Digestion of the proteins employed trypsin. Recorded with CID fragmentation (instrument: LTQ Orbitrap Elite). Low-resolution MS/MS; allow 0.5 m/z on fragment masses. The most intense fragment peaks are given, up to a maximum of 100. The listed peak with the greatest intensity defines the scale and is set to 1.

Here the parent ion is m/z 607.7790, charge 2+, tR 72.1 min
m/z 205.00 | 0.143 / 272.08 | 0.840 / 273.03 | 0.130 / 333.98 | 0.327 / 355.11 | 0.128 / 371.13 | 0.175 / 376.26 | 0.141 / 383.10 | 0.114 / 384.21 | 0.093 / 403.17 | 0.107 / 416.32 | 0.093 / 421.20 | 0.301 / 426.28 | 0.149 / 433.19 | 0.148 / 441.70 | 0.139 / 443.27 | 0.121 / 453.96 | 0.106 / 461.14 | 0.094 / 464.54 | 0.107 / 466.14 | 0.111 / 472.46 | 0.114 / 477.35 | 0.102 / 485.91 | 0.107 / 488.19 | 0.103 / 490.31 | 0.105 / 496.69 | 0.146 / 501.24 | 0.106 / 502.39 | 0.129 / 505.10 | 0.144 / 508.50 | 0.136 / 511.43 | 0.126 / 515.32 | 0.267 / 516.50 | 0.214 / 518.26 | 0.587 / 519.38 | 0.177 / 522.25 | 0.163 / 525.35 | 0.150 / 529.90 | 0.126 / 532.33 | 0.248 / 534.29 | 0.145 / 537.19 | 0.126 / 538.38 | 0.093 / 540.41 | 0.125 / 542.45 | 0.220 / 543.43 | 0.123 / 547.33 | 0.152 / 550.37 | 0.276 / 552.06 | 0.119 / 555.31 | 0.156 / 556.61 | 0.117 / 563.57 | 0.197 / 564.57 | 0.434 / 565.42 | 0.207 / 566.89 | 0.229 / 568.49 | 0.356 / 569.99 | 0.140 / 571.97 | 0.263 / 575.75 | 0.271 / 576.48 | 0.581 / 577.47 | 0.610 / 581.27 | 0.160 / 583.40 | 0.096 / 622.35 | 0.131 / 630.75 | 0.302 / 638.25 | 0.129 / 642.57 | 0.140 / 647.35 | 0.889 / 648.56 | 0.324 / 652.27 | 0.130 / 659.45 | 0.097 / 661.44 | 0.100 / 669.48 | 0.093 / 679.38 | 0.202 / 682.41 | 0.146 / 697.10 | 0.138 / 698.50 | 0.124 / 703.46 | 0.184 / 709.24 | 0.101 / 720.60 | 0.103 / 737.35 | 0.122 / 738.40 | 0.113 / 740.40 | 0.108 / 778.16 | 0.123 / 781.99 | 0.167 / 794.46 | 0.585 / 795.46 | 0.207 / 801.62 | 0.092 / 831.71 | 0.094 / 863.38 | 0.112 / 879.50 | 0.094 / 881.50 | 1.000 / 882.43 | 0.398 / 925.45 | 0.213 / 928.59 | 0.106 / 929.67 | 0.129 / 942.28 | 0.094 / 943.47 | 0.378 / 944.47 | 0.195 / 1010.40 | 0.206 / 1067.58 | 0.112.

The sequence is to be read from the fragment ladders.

Precursor: m/z 607.7790; charge: 2+; neutral mass: 1213.543 Da.

Reading the y ions from the C-terminus, with water plus a proton (19.018) as the start:
y2 272.08: +253.06 = possibly P + R
y3 371.13: +99.05 = V
y4 518.26: +147.13 = a gap consistent with F, or M(+15.99)
y5 647.35: +129.09 = E
y6 794.46: +147.11 = F
y7 881.50: +87.04 = S
y8 1010.40: +128.90 = E
y9 1067.58: +57.18 = G
From: last y ion; to: whole peptide (MH+); difference: 146.97 = F

b ions read from the N-terminal end; the starting point is a proton (1.007):
b2 205.00: +203.99 = possibly C + T, or F + G, or G + M(+15.99)
b3 333.98: +128.98 = E
b4 421.20: +87.22 = S
b5 568.49: +147.29 = F
b? 943.47: +374.98 = a gap that this step does not resolve
Spacing between the final b ion and MH+ minus water: 253.07 = possibly P + R

From these steps alone: FGESFE<gap 147.13>V<gap 253.06>.

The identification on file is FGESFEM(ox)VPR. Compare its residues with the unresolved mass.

147.13 Da is M(ox), whose residues add up to 147.035.
253.06 Da is PR, whose residues add up to 253.154.
The peptide's calculated mass is 1213.544 Da.

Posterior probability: 99%
Peak identities: y2+ at 272.08, y3+ at 371.13, y4+ at 518.26, y5+ at 647.35, y6+ at 794.46, y7+ at 881.50, y8+ at 1010.40, y9+ at 1067.58, b2+ at 205.00, b3+ at 333.98, b4+ at 421.20, b5+ at 568.49, b8+ at 943.47, b4-H2O+ at 403.17, b6-H2O+ at 679.38, b8-H2O+ at 925.45, y4+ isotope at 519.38, y6+ isotope at 795.46, y7+ isotope at 882.43, b8+ isotope at 944.47